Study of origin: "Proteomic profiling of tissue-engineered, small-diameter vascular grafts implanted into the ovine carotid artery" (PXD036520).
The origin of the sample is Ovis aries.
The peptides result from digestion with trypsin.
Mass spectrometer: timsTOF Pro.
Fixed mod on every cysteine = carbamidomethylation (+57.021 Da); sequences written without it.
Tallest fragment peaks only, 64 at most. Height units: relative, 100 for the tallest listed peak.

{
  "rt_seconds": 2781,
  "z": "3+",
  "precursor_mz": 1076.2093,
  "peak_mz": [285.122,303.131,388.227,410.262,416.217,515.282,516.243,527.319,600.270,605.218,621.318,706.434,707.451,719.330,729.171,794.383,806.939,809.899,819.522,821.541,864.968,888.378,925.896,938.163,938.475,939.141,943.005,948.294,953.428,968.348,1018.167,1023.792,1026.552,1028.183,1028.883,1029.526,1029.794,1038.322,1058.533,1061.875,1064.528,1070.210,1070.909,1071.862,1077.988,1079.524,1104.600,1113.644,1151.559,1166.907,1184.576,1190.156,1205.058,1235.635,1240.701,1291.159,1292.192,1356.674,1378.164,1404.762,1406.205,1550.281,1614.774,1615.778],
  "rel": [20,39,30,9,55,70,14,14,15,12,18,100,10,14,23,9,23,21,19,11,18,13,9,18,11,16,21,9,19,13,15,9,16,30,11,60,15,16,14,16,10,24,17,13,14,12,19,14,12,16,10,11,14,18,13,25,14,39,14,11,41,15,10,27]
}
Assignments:
m/z 706.434: y6
m/z 819.522: y7
m/z 410.262: y7++
m/z 527.319: y9++
m/z 806.939: y14++
m/z 1291.159: y24++
m/z 1356.674: y25++
m/z 1406.205: y26++
m/z 303.131: b3
m/z 416.217: b4
m/z 515.282: b5
m/z 1614.774: b16
m/z 1378.164: b26++
m/z 285.122: b3-H2O
m/z 1070.210: p-H2O+++
Top candidate: [+43.0058]-TTGIVMDSGDGVTHTVPIYEGYALPHAILR [possible, 40%]
Neutral mass: 3225.606 Da